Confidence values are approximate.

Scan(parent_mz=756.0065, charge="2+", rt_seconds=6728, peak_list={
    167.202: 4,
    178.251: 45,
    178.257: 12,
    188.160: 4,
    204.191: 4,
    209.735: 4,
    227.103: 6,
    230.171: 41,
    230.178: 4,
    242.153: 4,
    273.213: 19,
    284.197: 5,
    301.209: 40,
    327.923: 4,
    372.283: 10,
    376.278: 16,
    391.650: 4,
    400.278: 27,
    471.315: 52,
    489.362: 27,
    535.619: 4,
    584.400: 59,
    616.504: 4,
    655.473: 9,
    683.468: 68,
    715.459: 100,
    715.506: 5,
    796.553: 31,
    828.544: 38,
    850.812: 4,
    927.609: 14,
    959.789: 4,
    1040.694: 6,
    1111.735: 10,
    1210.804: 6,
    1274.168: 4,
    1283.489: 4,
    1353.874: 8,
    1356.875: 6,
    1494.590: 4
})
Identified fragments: 376.278: y1 +K(+229.16); 489.362: y2 +L; 715.459: y4 +PE; 828.544: y5 +L; 927.609: y6 +V; 1040.694: y7 +L; 1111.735: y8 +A; 1210.804: y9 +V; 301.209: b1 +(+229.16)-A; 400.278: b2 +V; 471.315: b3 +A; 584.400: b4 +L; 683.468: b5 +V; 796.553: b6 +L; 273.213: a1; 372.283: a2; 655.473: a5; 227.103: internal PE; 284.197: internal VAL; 230.171: whole tag
ID: (+229.16)-AVALVLPELK(+229.16)
Confidence in the match: near certain, 99%
PTMs: a TMT 6/10/11-plex tag on the N-terminus and a TMT 6/10/11-plex tag on K10 | Elemental formula: C66[13C]8H129N13[15N]2O17 | Calculated mass: 1509.9900 Da | Error: +5.6 ppm | Explained intensity: 81% | Protein match: Glyceraldehyde-3-phosphate dehydrogenase (Dhaf_2781, B8FX86) | Residues: 215-224 | Species: Desulfitobacterium hafniense | Stretches of unproven order: P7-E8

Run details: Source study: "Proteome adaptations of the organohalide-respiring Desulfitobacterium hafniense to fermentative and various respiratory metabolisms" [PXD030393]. Taxon: Desulfitobacterium hafniense DCB-2. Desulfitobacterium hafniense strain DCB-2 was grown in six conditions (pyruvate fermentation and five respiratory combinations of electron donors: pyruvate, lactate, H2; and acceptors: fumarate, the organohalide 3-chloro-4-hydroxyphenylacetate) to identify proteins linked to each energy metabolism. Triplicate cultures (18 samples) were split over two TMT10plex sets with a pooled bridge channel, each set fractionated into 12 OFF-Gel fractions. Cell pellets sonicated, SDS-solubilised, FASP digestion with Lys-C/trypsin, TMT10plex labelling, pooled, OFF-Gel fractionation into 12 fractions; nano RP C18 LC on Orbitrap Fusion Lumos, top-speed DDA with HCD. Sample details: strain: DCB-2; material: cells; extract: OFF-Gel peptide fraction; fraction: 03. Cleaved with trypsin. Note that the data were acquired on Orbitrap Fusion Lumos with HCD fragmentation.